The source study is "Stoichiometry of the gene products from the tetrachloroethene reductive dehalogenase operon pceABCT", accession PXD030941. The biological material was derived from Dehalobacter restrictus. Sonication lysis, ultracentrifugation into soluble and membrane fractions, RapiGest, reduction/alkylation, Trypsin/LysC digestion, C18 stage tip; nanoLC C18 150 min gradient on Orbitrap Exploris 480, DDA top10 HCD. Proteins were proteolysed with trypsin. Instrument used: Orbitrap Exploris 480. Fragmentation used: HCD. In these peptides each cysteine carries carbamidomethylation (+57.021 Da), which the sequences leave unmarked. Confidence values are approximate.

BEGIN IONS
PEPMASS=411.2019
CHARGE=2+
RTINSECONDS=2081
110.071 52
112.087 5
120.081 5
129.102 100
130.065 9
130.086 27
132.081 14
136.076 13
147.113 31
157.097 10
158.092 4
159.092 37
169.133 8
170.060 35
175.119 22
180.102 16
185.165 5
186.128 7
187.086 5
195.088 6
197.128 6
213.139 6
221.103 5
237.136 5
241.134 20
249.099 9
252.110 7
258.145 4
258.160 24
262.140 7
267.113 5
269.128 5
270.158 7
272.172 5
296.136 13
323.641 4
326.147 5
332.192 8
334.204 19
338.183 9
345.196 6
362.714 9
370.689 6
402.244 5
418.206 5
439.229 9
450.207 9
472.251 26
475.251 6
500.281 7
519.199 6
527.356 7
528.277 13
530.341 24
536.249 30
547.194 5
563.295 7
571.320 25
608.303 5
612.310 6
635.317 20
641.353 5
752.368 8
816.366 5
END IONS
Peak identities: y1 at 147.113 | y3 at 332.192 | y5 at 536.249 | y6 at 635.317 | y1-H2O at 129.102 | y1-NH3 at 130.086 | y2-NH3 at 258.145 | y5-CH4SO at 472.251 | y6-CH4SO at 571.320 | a2 at 258.160 | imm W at 159.092
Sequences that fit:
- WVGM[Oxidation]GQK [98%]
Elemental formula: C36H56N10O10S
Monoisotopic mass: 820.3902 Da
Explained intensity: 40%
Bonds covered: 4 of 6
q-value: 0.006
From protein: Fructose-1,6-bisphosphatase (glpX, A0A857DK55)
Protein positions: 23-29
Taxon: Dehalobacter restrictus
Measured neutral mass: 820.389 Da